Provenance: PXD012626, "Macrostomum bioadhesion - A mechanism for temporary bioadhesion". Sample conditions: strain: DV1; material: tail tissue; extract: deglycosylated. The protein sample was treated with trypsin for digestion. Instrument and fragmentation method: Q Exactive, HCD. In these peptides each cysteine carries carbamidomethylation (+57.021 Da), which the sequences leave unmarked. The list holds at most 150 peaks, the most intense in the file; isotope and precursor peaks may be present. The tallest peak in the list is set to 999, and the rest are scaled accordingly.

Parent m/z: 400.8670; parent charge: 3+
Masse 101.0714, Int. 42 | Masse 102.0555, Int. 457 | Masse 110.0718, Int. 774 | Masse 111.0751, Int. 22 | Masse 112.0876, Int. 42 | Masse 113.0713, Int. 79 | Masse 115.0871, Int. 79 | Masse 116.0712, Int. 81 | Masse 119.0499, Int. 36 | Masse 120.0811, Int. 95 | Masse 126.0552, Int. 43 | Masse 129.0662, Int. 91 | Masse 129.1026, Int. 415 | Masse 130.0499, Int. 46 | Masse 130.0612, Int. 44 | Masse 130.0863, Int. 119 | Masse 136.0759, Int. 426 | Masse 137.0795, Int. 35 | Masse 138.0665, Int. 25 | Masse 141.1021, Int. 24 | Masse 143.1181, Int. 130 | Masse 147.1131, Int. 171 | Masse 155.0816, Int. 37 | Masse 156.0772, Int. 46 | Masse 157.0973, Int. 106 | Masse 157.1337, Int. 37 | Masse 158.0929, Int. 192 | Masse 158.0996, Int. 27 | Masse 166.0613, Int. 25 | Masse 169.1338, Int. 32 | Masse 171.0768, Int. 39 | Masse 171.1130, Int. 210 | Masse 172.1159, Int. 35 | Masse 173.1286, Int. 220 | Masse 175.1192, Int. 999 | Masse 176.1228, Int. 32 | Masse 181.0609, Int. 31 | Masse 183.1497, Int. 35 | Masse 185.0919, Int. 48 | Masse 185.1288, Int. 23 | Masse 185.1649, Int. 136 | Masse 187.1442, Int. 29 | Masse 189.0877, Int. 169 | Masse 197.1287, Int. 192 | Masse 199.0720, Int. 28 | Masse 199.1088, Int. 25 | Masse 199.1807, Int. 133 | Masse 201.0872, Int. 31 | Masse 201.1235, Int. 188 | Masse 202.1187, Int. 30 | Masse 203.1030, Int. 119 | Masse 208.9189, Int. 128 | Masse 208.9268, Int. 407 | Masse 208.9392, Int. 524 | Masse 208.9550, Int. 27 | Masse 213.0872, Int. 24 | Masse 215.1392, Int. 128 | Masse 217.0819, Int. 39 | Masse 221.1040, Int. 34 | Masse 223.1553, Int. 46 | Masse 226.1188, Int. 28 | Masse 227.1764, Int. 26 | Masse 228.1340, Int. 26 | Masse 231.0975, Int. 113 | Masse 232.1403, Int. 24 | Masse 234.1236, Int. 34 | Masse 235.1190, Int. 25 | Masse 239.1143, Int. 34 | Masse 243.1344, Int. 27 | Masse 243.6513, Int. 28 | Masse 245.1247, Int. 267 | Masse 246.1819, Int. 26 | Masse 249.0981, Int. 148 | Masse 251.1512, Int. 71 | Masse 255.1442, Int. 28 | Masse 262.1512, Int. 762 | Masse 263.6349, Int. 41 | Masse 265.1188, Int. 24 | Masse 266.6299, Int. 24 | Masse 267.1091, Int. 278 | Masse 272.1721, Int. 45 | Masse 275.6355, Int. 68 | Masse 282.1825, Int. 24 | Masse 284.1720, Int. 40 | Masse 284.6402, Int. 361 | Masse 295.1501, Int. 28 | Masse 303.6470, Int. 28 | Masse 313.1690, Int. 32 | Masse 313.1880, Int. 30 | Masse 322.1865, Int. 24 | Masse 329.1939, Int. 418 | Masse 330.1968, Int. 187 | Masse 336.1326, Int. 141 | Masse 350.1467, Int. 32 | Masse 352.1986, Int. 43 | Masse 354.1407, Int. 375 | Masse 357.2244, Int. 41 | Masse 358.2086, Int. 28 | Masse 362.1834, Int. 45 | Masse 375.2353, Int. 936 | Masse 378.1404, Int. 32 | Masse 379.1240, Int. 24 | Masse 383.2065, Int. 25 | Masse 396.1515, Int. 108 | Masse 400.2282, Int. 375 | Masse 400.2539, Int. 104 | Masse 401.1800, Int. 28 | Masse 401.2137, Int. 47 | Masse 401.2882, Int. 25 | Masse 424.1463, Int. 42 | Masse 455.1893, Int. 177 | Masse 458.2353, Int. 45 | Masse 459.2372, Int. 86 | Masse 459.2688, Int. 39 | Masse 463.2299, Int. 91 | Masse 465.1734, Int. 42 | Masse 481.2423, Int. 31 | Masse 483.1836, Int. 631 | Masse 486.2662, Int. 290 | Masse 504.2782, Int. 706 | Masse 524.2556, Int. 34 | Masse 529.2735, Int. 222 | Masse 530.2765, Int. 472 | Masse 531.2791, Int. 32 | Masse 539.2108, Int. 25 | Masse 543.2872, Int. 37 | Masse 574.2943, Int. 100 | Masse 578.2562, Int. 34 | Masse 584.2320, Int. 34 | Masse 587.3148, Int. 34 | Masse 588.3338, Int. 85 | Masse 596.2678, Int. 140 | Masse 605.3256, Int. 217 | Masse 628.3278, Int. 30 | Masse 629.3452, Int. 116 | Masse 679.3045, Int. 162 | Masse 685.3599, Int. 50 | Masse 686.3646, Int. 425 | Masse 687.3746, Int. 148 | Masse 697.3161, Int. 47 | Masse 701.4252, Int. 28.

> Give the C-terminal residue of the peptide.
Arginine, symbol R.

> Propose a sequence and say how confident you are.
SEHEITEISR
Conf.: secure

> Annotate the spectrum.
y1+ +R (175.12), y2+ +S (262.15), y3+ +I (375.24), y4+ +E (504.28), y5+ +T (605.33), b2+ +SE (217.08), b3+ +H (354.14), b4+ +E (483.18), b5+ +I (596.27), b6+ +T (697.32), y1-NH3+ (158.09), y2-NH3+ (245.12), y3-H2O+ (357.22), y3-NH3+ (358.21), y4-H2O+ (486.27), y5-H2O+ (587.31), b2-H2O+ (199.07), b3-H2O+ (336.13), b4-H2O+ (465.17), b5-H2O+ (578.26), b6-H2O+ (679.30), a2+ (189.09), a4+ (455.19), IS-CO internal (173.13), IT-CO internal (187.14), IT-H2O internal (197.13), IS internal (201.12), TE-CO internal (203.10), TE-H2O internal (213.09), IT internal (215.14), TE internal (231.10), EH-CO internal (239.11), EI internal (243.13), EH-H2O internal (249.10), EH internal (267.11), EHE-H2O internal (378.14), EHE internal (396.15), HEIT internal (481.24), immonium E (102.06), immonium H (110.07), immonium R-NH3 (112.09), immonium H 13C (111.08), y1+ 13C (176.12)

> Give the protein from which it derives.
PHB domain-containing protein (A0A1I8HKJ4), residues 95 to 104 (shared; other genes: 1).

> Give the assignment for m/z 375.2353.
The m/z 375.2353 peak is y3+, meaning the last 3 residues (ISR), charge 1+.